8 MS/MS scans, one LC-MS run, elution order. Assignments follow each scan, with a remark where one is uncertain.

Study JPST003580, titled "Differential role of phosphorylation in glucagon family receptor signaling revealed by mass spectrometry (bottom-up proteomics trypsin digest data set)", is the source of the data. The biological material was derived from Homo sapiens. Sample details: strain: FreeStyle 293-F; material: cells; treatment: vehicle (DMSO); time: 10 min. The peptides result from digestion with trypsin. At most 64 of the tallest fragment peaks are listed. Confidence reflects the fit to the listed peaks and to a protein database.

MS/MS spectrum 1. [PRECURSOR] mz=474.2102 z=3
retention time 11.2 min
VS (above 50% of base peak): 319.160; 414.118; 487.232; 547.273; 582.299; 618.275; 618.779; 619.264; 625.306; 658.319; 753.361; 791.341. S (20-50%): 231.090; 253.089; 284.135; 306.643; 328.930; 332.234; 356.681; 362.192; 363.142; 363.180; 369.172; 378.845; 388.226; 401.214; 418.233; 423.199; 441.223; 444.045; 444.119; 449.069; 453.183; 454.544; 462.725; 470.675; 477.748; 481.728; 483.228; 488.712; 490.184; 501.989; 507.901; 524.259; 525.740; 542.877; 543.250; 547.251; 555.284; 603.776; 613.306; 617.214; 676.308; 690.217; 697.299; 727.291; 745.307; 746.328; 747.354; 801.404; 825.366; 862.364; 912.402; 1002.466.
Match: unknown
Observed mass: 1419.609 Da

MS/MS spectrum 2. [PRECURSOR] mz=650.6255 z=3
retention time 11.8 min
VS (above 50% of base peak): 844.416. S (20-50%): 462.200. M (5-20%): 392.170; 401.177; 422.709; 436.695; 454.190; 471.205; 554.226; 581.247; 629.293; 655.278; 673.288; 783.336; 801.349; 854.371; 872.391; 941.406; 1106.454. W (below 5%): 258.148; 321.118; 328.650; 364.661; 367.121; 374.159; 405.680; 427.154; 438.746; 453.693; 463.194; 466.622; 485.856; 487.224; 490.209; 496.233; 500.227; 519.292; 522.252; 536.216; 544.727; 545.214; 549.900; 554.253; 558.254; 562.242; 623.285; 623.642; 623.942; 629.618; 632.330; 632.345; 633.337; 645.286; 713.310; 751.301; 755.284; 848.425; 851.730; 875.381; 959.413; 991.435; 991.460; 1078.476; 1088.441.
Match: (cam)-ERNTDQASM(ox)PDNTAAQK
Estimated confidence: 30%
Observed mass: 1948.855 Da
Fragment ions: 258.148 y2-NH3, 392.170 b6-H2O^2+, 401.177 b6^2+, 422.709 y8^2+, 436.695 b7^2+, 471.205 b8-H2O^2+, 487.224 y9-H2O^2+, 496.233 y9^2+, 544.727 b9-H2O^2+, 545.214 b9-NH3^2+, 558.254 b4, 629.293 parent-CH4SO^3+, 632.330 y6, 655.278 b5-H2O, 673.288 b5, 783.336 b6-H2O, 801.349 b6, 844.416 y8, 854.371 b7-H2O, 872.391 b7, 941.406 b8-H2O, 959.413 b8, 991.460 y9, 1078.476 y10, 1088.441 b9-H2O, 1106.454 b9

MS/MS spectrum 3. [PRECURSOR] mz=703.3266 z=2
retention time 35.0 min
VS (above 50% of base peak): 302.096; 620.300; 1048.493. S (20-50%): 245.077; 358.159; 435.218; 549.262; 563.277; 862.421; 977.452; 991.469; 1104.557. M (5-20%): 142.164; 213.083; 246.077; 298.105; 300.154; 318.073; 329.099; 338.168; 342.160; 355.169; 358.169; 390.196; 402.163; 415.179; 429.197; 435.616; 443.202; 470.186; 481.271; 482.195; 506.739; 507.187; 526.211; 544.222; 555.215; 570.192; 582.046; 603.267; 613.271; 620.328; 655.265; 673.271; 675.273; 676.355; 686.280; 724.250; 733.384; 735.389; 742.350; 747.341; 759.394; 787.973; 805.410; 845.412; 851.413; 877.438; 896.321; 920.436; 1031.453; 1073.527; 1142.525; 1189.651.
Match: unassigned
Observed mass: 1404.639 Da

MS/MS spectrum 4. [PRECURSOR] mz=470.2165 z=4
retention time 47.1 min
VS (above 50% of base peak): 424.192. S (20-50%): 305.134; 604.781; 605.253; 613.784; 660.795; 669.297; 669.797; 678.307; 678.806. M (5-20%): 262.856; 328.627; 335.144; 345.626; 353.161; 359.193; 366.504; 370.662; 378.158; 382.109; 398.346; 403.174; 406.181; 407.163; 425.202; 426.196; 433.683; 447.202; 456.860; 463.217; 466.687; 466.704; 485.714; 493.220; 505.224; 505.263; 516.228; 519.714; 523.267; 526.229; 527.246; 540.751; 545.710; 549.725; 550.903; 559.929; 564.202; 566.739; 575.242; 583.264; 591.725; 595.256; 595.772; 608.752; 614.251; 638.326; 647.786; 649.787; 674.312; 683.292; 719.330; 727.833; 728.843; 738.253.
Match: no peptide assigned
Observed mass: 1876.837 Da

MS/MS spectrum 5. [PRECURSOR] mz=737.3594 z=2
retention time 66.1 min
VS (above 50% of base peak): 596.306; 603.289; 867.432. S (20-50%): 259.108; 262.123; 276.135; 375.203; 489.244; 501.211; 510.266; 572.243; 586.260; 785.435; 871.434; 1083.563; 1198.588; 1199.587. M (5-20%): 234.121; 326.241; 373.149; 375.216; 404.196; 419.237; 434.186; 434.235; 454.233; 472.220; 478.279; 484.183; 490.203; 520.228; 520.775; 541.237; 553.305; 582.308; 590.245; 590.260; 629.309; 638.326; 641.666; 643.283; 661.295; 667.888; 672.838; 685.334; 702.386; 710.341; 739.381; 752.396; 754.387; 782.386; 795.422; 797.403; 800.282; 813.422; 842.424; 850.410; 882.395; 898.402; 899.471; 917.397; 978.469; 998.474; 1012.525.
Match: NFINNPLAQADWA
Estimated confidence: 99%
Chemical formula: C67H96N18O20 | Cleavages seen: 9 of 12 | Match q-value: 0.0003 | Source protein: Myosin-9 (MYH9, P35579) | Location: 15-27 | Organism: Homo sapiens | Observed mass: 1472.704 Da
Fragment ions: 234.121 a2, 262.123 b2, 276.135 y2, 373.149 y3-H2O, 375.203 b3, 472.220 b4-NH3, 489.244 b4, 501.211 int. QADW, 572.243 y5-H2O, 586.260 b5-NH3, 590.260 y5, 596.306 int. PLAQAD, 603.289 b5, 643.283 y6-H2O, 661.295 y6, 785.435 a7, 795.422 b7-H2O, 813.422 b7, 867.432 b8-NH3, 871.434 y8, 1012.525 b9, 1083.563 b10, 1198.588 b11, 1199.587 b11 isotope

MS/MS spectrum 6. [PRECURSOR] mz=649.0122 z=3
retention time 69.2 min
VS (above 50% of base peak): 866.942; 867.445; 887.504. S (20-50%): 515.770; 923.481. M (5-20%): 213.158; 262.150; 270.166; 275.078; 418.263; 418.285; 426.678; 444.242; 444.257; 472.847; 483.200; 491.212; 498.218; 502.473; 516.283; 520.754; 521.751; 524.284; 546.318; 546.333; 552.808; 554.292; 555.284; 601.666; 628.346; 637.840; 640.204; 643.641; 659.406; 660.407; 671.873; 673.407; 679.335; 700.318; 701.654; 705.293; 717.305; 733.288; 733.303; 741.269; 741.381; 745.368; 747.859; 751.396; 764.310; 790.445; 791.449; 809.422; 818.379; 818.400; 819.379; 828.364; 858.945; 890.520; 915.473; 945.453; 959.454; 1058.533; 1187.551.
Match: VLDFEH(cam)FLPMLQTVAK
Estimated confidence: 55%
Also possible: VLDFE(cam)HFLPMLQTVAK - 20%
These differ only in where the modification sits.
Observed mass: 1944.015 Da
Fragment ions (top candidate): 213.158 b2, 418.263 y4, 444.257 y8^2+, 520.754 b8-H2O^2+, 546.318 y5, 659.406 y6, 790.445 y7, 809.422 y13^2+, 866.942 y14^2+, 867.445 y14^2+ isotope, 887.504 y8, 923.481 y15^2+, 945.453 b7, 1058.533 b8

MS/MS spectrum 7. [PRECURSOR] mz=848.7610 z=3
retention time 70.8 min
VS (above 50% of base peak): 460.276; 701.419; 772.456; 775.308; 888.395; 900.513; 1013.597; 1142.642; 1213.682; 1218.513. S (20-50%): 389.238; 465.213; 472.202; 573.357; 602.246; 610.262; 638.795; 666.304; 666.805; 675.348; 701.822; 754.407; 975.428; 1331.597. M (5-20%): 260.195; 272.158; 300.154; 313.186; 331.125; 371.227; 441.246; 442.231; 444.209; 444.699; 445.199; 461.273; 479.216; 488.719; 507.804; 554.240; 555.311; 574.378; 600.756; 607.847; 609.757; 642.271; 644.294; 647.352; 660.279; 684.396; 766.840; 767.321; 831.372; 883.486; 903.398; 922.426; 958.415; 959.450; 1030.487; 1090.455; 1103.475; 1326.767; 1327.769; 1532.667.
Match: LE(cam)GDSTDLSDQIAELQAQIAELK
Estimated confidence: 30%
Also possible: (cam)-LEGDSTDLSDQIAELQAQIAELK - 25%; LEGD(cam)STDLSDQIAELQAQIAELK - 5%
These differ only in where the modification sits.
Observed mass: 2543.261 Da
Fragment ions (top candidate): 260.195 y2, 272.158 a2, 300.154 b2, 313.186 int. QIA, 331.125 int. SDQ, 371.227 y3-H2O, 389.238 y3, 441.246 int. LQAQ, 442.231 int. QIAE, 444.209 a4, 460.276 y4, 472.202 b4, 573.357 y5, 642.271 b6-H2O, 660.279 b6, 684.396 y6-NH3, 701.419 y6, 772.456 y7, 775.308 b7, 883.486 y8-NH3, 888.395 b8, 900.513 y8, 975.428 b9, 1013.597 y9, 1090.455 b10, 1142.642 y10, 1213.682 y11, 1218.513 b11, 1326.767 y12, 1327.769 y12 isotope, 1331.597 b12

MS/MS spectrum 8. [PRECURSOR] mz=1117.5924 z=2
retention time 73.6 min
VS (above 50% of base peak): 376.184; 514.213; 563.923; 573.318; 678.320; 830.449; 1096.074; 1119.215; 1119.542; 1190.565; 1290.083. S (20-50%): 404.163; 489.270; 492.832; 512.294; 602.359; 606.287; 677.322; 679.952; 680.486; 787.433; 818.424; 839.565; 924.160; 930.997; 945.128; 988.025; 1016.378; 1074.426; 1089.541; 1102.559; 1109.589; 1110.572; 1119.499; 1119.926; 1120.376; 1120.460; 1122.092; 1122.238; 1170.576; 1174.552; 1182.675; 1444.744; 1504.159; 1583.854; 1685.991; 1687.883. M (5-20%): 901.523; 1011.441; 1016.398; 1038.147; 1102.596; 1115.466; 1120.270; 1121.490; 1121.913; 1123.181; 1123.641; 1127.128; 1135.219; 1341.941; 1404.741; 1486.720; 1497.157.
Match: FIDILLDTIRDEIAGC(cam)IEK
Estimated confidence: 90%
Chemical formula: C99H164N24O32S | Cleavages seen: 8 of 18 | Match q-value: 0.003 | Source protein: 26S proteasome non-ATPase regulatory subunit 8 (PSMD8, P48556) | Location: 259-277 | Organism: Homo sapiens | Observed mass: 2233.170 Da
Fragment ions: 376.184 b3, 489.270 b4, 602.359 b5, 606.287 y5, 677.322 y6, 830.449 b7, 1182.675 b10-H2O, 1190.565 y10, 1404.741 y12, 1444.744 b12